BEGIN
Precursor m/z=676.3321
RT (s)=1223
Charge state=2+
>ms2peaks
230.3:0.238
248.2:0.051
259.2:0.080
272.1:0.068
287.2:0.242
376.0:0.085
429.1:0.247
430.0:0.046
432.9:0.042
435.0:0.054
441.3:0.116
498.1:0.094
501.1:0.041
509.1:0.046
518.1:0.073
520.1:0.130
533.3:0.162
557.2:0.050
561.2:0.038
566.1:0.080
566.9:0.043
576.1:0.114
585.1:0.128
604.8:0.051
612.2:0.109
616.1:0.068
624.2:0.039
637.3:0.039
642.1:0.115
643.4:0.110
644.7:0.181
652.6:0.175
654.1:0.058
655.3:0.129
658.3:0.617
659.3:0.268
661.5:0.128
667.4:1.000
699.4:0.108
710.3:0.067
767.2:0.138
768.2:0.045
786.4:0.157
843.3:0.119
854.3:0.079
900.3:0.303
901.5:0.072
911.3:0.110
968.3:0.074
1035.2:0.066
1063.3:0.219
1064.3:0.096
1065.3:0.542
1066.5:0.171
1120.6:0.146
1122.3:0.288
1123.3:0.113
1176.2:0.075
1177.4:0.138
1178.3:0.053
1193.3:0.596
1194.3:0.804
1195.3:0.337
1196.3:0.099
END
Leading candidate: (+229.16)-GPGGSGGSGGYGGR (high, 99%)
PTMs: a TMT 6/10/11-plex tag on the N-terminus
Elemental formula: C52[13C]4H87N18[15N]O20
Calculated monoisotopic mass: 1350.6479 Da
Error: +1.3 ppm
Bond coverage: 13 of 13
Organism: Homo sapiens
Stretches of unproven order: none
Matched peaks:
a1+	259.2
y3-NH3+	272.1
b1+	287.2
y4-NH3+	435.0
b3+	441.3
b4+	498.1
y5+	509.1
y13++	533.3
a5+	557.2
y6+	566.1
b5+	585.1
b6-H2O+	624.2
b6+	642.1
p-H2O++	667.4
b7+	699.4
y8+	710.3
y9+	767.2
b8+	786.4
b9+	843.3
y10+	854.3
b10+	900.3
b10+ 13C	901.5
y11+	911.3
y12+	968.3
b11+	1063.3
b11+ 13C	1064.3
y13+	1065.3
y13+ 13C	1066.5
b12+	1120.6
b13+	1177.4
b13+ 13C	1178.3

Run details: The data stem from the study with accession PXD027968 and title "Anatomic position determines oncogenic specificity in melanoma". The sample under study is from Homo sapiens. Conditions of this sample: strain: WM3918; material: melanoma cells; genotype: CRKL overexpression; extract: anti-V5 immunoprecipitation; multiplexed groups: V5-tagged CRKL bait (6 replicates) and untagged CRKL control (5 replicates). The peptides come from proteins digested with trypsin. Instrument: Orbitrap Fusion Lumos; fragmentation: CID. Fragment masses are of low resolution, good to about 0.5 m/z.